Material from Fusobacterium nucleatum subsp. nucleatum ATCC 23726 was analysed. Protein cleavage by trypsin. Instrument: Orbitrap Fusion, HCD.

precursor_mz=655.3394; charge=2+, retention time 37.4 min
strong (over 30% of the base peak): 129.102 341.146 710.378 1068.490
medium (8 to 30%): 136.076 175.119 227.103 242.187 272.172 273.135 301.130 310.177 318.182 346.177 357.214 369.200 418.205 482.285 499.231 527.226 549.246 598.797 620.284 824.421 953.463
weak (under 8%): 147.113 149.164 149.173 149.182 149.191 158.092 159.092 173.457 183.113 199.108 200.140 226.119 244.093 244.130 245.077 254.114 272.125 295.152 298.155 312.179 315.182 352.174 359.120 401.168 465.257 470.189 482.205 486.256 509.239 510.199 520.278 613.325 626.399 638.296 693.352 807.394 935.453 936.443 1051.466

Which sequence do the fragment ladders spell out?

Precursor (2+) at m/z 655.3394: neutral mass 1308.664 Da.

y ions: C-terminus first, starting mass water plus a proton (19.018):
y1 175.119: +156.101 = R
y2 312.179: +137.060 = H
y3 369.200: +57.021 = G
y4 482.285: +113.085 = L/I
y5 613.325: +131.040 = M
y6 710.378: +97.053 = P
y7 824.421: +114.043 = N
y8 953.463: +129.042 = E
y9 1068.490: +115.027 = D
Taking the last y ion from MH+ leaves 241.18 = tentatively K + L/I, order unknown

b series, read from the N-terminus, beginning at a proton (1.007):
b2 242.187: +241.180 = tentatively K + L/I, order unknown
b3 357.214: +115.027 = D
b4 486.256: +129.042 = E

So far the sequence reads [241.180 Da]DENPMLGHR, with masses in place of the unread parts. Each L may be isoleucine.

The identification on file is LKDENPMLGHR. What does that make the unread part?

241.180 = LK (calculated 241.179)
Total: 1308.661 Da calculated, 1308.664 Da from the precursor.

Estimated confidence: 99%
Ions assigned: 175.12 (y(1)), 312.18 (y(2)), 369.20 (y(3)), 482.29 (y(4)), 613.33 (y(5)), 710.38 (y(6)), 824.42 (y(7)), 953.46 (y(8)), 1068.49 (y(9)), 598.80 (y(10)++), 242.19 (b(2)), 357.21 (b(3)), 486.26 (b(4)), 158.09 (y(1)-NH3), 295.15 (y(2)-NH3), 352.17 (y(3)-NH3), 465.26 (y(4)-NH3), 693.35 (y(6)-NH3), 807.39 (y(7)-NH3), 935.45 (y(8)-H2O), 936.44 (y(8)-NH3), 1051.47 (y(9)-NH3), 244.09 (int EN), 244.13 (int KD), 245.08 (int DE), 341.15 (int ENP), 359.12 (int DEN)